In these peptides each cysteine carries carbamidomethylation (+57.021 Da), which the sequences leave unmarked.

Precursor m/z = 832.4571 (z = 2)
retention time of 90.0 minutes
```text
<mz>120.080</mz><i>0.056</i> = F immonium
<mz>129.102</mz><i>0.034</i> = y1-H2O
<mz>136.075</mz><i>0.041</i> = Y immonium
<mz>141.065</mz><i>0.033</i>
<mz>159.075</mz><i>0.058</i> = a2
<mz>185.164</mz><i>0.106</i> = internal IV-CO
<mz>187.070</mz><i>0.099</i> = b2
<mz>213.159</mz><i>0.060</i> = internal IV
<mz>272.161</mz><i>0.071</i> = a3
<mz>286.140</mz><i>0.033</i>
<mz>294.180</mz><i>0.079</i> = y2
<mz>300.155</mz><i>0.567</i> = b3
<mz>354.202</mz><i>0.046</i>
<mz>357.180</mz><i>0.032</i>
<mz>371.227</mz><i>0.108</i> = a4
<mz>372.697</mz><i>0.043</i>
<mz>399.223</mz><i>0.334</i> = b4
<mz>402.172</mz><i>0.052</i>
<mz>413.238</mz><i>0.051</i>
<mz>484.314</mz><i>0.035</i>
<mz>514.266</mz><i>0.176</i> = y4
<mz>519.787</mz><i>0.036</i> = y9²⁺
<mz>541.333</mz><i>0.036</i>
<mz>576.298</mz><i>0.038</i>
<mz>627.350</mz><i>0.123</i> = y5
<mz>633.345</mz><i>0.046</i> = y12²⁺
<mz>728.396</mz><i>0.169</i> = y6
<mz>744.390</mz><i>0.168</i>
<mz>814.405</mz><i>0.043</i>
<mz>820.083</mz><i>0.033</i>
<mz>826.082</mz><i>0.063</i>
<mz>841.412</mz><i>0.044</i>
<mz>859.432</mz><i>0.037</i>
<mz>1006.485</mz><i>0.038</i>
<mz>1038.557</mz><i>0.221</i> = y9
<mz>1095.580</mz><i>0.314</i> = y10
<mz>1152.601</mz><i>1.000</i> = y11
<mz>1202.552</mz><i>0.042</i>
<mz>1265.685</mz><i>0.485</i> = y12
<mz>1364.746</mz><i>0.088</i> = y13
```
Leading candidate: GEIVIGGPNVTLGYFK
Confidence: 0.99
Modifications: none
Calculated monoisotopic mass: 1662.8981 Da
Mass error: +0.9 ppm
Bonds covered: 10 of 15
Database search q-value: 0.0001
Source protein: Long chain acyl-CoA synthetase 9 (KIW84_061175, A0A9D5A3T3)
Position in protein: 500-515
Species: Pisum sativum
Neutral mass: 1662.900 Da

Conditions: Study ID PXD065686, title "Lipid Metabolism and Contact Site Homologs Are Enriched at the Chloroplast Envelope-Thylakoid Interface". The sample was obtained from Lathyrus oleraceus. Sample conditions: material: chloroplast membrane fraction; extract: sucrose gradient membrane fraction, in-gel tryptic digest. Digestion was done with trypsin. The mass spectrometer was Orbitrap Eclipse.